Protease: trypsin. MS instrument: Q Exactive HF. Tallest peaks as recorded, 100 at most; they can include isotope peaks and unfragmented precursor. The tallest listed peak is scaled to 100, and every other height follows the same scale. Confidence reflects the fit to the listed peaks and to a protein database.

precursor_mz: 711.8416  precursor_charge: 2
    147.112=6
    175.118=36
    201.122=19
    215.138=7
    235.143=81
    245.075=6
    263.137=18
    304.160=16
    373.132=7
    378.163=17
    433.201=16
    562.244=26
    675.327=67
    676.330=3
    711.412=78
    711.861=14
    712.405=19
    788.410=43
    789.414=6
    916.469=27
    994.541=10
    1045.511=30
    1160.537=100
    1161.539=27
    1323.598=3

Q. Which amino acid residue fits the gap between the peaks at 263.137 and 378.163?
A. The peaks are 115.026 apart, matching aspartate (D) with residue mass 115.027.

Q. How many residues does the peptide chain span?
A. It has 11 residues.

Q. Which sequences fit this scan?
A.
* VYDEQILEEER - secure

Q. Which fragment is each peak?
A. 175.118 y1, 235.143 a2, 245.075 int. DE, 263.137 b2, 304.160 y2, 373.132 int. DEQ, 378.163 b3, 433.201 y3, 562.244 y4, 675.327 y5, 676.330 y5 isotope, 788.410 y6, 789.414 y6 isotope, 916.469 y7, 1045.511 y8, 1160.537 y9, 1161.539 y9 isotope, 1323.598 y10

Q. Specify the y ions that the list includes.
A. y1, y2, y3, y4, y5, y6, y7, y8, y9 and y10.

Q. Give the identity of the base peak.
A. The ion observed at m/z 1160.537 is y9. It represents the last 9 residues (DEQILEEER), charge 1+.